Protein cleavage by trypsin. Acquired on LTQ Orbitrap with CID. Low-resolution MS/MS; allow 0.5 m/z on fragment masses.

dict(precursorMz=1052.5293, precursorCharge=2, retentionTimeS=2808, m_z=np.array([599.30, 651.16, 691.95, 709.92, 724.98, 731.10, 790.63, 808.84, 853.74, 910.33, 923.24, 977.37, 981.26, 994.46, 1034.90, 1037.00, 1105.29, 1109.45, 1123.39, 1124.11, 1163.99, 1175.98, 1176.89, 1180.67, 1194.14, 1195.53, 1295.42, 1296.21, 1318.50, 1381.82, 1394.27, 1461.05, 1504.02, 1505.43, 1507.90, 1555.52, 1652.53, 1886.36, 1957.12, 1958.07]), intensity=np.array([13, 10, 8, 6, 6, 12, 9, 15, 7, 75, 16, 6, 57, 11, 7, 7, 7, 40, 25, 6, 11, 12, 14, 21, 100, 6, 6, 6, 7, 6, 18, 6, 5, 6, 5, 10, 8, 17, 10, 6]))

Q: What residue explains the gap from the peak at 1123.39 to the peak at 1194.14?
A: The separation is 70.75, consistent with alanine (A) at residue mass 71.04.

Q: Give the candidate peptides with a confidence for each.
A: GSYAFALVDAQAPDVFYAAK, near certain, 99%

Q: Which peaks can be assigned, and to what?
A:
- 599.30: y5
- 910.33: y8
- 977.37: b10-H2O
- 981.26: y9
- 1105.29: b11-H2O
- 1109.45: y10
- 1123.39: b11
- 1180.67: y11
- 1194.14: b12
- 1295.42: y12
- 1394.27: y13
- 1505.43: b15
- 1652.53: b16

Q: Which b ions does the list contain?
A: b11, b12, b15 and b16.

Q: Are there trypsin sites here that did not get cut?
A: No missed sites.

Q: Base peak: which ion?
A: The peak at m/z 1194.14 is b12: the first 12 residues (GSYAFALVDAQA), charge 1+.

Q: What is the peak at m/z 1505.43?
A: The signal at m/z 1505.43 corresponds to b15, namely the first 15 residues (GSYAFALVDAQAPDV), charge 1+.